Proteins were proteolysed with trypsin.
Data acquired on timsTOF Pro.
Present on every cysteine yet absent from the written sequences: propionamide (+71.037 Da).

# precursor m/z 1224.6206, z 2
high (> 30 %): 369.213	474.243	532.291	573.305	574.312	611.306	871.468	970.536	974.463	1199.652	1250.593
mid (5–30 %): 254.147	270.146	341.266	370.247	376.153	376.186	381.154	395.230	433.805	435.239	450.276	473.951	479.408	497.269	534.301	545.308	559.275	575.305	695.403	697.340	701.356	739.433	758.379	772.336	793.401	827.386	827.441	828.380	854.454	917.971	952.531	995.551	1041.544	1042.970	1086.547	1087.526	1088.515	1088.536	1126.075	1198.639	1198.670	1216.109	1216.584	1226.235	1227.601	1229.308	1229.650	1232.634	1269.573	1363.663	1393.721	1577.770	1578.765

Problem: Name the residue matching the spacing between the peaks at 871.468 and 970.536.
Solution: The gap is 99.068, which matches valine (V), residue mass 99.068.

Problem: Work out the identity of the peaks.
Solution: y3 395.230; b4 474.243; a5 545.308; b5 573.305; y5 611.306; b6 701.356; b7 758.379; y7 827.386; b8-NH3 854.454; b8 871.468; b9-H2O 952.531; b9 970.536; y8 974.463; y9 1087.526; y9 M+1 1088.536; b11 1198.639; b11 M+1 1199.652; precursor-NH3^2+ 1216.109; y10 1250.593; y11 1363.663; y13 1577.770

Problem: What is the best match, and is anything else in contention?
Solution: SLCVVQGLVDIYIFSEDTTFK - 99%

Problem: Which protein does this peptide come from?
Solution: Inositol polyphosphate 1-phosphatase (INPP1, P49441), residues 294 to 314.